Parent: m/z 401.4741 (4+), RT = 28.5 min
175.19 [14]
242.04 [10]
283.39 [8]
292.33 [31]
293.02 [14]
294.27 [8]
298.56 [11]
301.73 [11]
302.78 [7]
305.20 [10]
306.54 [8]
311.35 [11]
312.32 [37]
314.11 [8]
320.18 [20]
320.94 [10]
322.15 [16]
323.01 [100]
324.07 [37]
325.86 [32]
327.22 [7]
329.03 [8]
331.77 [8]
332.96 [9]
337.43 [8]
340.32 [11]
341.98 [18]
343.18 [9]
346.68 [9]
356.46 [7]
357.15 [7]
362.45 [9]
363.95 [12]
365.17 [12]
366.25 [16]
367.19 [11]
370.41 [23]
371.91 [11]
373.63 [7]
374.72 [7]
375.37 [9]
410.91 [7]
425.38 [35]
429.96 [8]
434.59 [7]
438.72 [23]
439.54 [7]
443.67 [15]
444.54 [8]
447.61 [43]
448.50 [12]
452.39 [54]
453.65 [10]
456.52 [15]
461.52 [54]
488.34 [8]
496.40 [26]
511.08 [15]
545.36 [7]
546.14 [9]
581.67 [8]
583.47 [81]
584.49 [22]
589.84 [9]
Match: [+57.0215]-KKGSSFQTVSALHR
ID confidence: low
Next best: KK[+57.0215]GSSFQTVSALHR - very low
Observed mass: 1601.867 Da
Fragment matches (best match):
583.47 → y5
461.52 → b8^2
452.39 → b8-18^2
312.32 → y2
425.38 → y3
292.33 → y5^2
496.40 → y4
584.49 → y5+i
456.52 → y8^2
511.08 → b9^2
175.19 → y1
589.84 → b11^2
545.36 → b5
410.91 → b7^2

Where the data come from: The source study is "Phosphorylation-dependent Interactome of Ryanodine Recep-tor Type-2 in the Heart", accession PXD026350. Sample: Mus musculus. The sample: material: heart ventricle lysate; treatment: no antibody (beads only). Digestion was done with trypsin. The spectra come from LTQ Orbitrap Discovery, and fragmentation was by CID. MS2 resolution: low (0.5 m/z tolerance).